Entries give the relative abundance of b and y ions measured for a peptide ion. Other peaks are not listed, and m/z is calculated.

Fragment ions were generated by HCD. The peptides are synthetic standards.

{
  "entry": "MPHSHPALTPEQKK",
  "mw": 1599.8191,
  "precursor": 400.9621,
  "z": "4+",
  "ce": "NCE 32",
  "msms": [[147.113, 46, "y1"], [227.099, 21, "b4++"], [229.101, 6, "b2"], [275.208, 25, "y2"], [315.184, 35, "y5++"], [337.866, 21, "y9+++"], [344.155, 21, "b6++"], [379.674, 26, "b7++"], [403.266, 18, "y3"], [436.216, 12, "b8++"], [486.740, 12, "b9++"], [490.600, 8, "y13+++"], [506.295, 11, "y9++"], [532.309, 21, "y4"], [590.250, 11, "b5"], [629.362, 100, "y5"], [730.409, 22, "y6"], [843.493, 19, "y7"], [871.424, 9, "b8"], [914.531, 9, "y8"], [1011.583, 13, "y9"]]
}

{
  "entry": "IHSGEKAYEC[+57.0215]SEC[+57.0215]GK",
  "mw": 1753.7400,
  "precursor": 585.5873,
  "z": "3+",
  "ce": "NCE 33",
  "msms": [[147.113, 4, "y1"], [204.134, 12, "y2"], [251.150, 65, "b2"], [338.182, 5, "b3"], [362.193, 2, "b7++"], [364.165, 25, "y3"], [370.639, 3, "y6++"], [435.160, 1, "y7++"], [443.725, 2, "b8++"], [493.208, 7, "y4"], [516.692, 3, "y8++"], [524.246, 5, "b5"], [580.240, 24, "y5"], [588.261, 1, "b10++"], [616.258, 12, "y10++"], [652.341, 2, "b6"], [680.779, 2, "y11++"], [696.298, 1, "b12++"], [709.290, 13, "y12++"], [723.378, 3, "b7"], [740.270, 35, "y6"], [752.806, 100, "y13++"], [821.335, 11, "y14++"], [869.313, 27, "y7"], [1032.376, 29, "y8"], [1103.413, 22, "y9"], [1231.508, 2, "y10"]]
}

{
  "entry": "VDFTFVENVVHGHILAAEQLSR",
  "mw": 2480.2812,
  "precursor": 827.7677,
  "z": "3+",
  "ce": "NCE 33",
  "msms": [[175.119, 10, "y1"], [215.103, 36, "b2"], [262.151, 4, "y2"], [362.171, 26, "b3"], [375.235, 3, "y3"], [463.219, 18, "b4"], [503.294, 10, "y4"], [569.322, 9, "y10++"], [597.833, 5, "y11++"], [610.287, 11, "b5"], [632.336, 9, "y5"], [644.322, 3, "b11++"], [666.363, 40, "y12++"], [703.373, 17, "y6"], [715.897, 19, "y13++"], [765.431, 9, "y14++"], [774.410, 30, "y7"], [822.452, 32, "y15++"], [886.974, 58, "y16++"], [887.495, 100, "y8"], [936.508, 62, "y17++"], [1000.579, 21, "y9"], [1010.042, 67, "y18++"], [1060.566, 45, "y19++"], [1134.100, 15, "y20++"], [1137.637, 13, "y10"], [1191.614, 12, "y21++"], [1194.659, 33, "y11"], [1331.718, 23, "y12"], [1430.786, 10, "y13"]]
}

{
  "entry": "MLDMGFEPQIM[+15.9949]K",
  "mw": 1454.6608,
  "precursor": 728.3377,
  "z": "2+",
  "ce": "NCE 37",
  "msms": [[147.113, 11, "y1"], [245.132, 49, "b2"], [294.148, 51, "y2"], [360.159, 100, "b3"], [407.232, 34, "y3"], [535.291, 4, "y4"], [548.221, 2, "b5"], [632.344, 90, "y5"], [761.386, 9, "y6"], [908.455, 2, "y7"], [965.476, 13, "y8"], [1096.517, 2, "y9"], [1211.543, 4, "y10"]]
}